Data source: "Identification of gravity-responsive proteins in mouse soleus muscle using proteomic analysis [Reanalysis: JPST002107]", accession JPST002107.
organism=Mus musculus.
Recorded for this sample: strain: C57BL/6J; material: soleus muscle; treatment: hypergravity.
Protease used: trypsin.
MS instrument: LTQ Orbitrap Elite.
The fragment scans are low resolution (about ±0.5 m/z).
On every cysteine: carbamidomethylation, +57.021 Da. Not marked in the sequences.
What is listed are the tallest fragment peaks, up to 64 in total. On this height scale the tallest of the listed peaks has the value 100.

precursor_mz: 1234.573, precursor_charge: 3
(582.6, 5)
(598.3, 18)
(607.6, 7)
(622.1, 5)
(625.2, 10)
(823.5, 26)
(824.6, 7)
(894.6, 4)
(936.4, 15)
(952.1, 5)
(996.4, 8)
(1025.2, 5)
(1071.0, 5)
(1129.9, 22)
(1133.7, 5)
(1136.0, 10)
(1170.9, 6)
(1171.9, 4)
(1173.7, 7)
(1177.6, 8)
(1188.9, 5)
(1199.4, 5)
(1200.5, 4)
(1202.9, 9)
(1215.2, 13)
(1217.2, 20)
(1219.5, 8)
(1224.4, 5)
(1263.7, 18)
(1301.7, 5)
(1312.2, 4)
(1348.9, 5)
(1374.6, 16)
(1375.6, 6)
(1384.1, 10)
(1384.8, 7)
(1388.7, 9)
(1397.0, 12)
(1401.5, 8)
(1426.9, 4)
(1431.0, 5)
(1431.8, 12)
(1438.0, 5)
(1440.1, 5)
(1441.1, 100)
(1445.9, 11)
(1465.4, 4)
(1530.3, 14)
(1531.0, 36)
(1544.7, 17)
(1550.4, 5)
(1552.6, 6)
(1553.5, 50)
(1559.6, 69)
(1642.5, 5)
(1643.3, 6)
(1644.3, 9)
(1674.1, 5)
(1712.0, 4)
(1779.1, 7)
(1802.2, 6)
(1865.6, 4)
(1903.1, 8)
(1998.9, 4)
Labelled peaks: no ion series assigned
Candidate: none found